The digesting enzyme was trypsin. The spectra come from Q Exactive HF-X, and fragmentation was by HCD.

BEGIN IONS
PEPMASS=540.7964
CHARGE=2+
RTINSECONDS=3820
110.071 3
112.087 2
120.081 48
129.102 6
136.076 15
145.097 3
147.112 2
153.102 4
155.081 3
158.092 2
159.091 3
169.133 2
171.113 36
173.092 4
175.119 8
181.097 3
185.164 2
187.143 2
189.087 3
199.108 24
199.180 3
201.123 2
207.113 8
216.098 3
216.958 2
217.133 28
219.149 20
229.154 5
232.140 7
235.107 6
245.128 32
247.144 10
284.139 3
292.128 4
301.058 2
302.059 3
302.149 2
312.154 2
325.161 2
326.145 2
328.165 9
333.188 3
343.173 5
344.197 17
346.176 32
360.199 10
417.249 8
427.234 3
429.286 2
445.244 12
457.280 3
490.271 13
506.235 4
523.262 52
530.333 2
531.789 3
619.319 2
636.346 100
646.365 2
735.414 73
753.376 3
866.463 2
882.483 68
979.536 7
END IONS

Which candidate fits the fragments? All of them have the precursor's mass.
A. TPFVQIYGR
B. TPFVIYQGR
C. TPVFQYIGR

B fits best.

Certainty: very strong, 99%
Assignments: y5 (636.346) | y6 (735.414) | y7 (882.483) | y4 (523.262) | immonium F (120.081) | a2 (171.113) | b3 (346.176) | int. PF (245.128) | int. PF-CO (217.133) | b2 (199.108) | int. FV-CO (219.149) | int. PFV (344.197) | immonium Y (136.076) | y8 2+ (490.271) | b4 (445.244) | y3 (360.199) | int. FV (247.144) | b3-H2O (328.165) | a4 (417.249) | y1 (175.119) | y8 (979.536) | y2 (232.140) | y3-NH3 (343.173) | y4-NH3 (506.235) | int. YQ (292.128) | b4-H2O (427.234) | int. PFVI (457.280) | b2-H2O (181.097) | precursor-H2O 2+ (531.789) | y5-NH3 (619.319) | y1-NH3 (158.092) | immonium R-NH3 (112.087)